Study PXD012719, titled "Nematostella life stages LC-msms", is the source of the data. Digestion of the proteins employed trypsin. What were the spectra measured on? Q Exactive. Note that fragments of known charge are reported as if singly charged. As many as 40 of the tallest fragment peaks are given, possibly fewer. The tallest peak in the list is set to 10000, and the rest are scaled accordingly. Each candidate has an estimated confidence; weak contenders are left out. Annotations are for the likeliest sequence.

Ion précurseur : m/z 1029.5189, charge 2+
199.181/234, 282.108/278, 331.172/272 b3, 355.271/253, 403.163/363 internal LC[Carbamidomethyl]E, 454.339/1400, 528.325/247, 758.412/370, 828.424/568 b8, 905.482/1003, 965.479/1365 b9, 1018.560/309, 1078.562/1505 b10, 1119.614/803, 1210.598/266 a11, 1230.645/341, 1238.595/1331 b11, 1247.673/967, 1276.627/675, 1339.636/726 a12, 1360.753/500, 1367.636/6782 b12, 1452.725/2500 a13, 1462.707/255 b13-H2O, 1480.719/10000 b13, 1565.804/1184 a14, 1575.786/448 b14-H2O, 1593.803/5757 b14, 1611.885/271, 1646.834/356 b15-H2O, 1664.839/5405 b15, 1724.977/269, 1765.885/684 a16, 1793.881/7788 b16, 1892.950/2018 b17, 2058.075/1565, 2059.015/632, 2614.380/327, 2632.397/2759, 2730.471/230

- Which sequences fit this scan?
  SSRPEVATHLC[Carbamidomethyl]ELLAEVF
Confidence: 0.99

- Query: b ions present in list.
  b3, b8, b9, b10, b11, b12, b13, b14, b15, b16 and b17.

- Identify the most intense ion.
  The peak at m/z 1480.719 is assigned to b13, which represents the first 13 residues (SSRPEVATHLCEL), charge 1+.